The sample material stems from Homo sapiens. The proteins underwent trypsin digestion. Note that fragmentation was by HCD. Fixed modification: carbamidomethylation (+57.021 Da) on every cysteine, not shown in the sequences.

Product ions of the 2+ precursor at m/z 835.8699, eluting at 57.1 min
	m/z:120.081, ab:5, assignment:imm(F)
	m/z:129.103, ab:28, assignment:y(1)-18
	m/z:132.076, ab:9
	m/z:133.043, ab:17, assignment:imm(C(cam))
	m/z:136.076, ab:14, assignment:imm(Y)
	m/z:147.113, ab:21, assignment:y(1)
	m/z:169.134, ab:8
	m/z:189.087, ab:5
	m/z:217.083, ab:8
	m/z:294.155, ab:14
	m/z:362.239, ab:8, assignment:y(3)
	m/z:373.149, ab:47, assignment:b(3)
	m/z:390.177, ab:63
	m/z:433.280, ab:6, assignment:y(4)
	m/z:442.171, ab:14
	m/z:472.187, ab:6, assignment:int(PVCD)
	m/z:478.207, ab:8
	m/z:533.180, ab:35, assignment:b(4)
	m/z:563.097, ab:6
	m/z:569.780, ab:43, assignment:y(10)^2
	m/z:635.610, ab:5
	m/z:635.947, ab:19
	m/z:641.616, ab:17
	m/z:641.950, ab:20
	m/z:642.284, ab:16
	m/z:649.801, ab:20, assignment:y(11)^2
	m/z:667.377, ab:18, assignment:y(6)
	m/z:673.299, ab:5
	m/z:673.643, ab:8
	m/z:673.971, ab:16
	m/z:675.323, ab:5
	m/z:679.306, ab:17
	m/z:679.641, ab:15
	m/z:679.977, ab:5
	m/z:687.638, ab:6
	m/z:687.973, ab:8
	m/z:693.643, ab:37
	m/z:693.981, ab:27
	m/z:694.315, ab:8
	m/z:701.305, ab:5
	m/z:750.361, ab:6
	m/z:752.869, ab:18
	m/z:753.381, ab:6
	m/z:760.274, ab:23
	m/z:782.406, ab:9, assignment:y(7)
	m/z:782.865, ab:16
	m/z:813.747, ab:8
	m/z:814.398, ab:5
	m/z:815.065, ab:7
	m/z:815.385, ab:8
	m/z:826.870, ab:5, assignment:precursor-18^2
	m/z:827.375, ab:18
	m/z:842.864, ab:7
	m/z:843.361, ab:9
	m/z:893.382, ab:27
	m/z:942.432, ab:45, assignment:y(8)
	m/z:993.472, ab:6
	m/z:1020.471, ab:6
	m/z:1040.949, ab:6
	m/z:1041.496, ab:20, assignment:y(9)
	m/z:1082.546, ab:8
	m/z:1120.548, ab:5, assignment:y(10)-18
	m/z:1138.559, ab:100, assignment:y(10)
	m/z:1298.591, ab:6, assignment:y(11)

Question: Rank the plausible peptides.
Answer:
1) [Gln->pyro-Glu]-QFNCPVCDYAASKK (confidence 99%)

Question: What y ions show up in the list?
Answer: y1, y3, y4, y6, y7, y8, y9, y10 and y11.

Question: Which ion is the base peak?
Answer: The m/z 1138.559 peak is y(10), meaning the last 10 residues (PVCDYAASKK), charge 1+.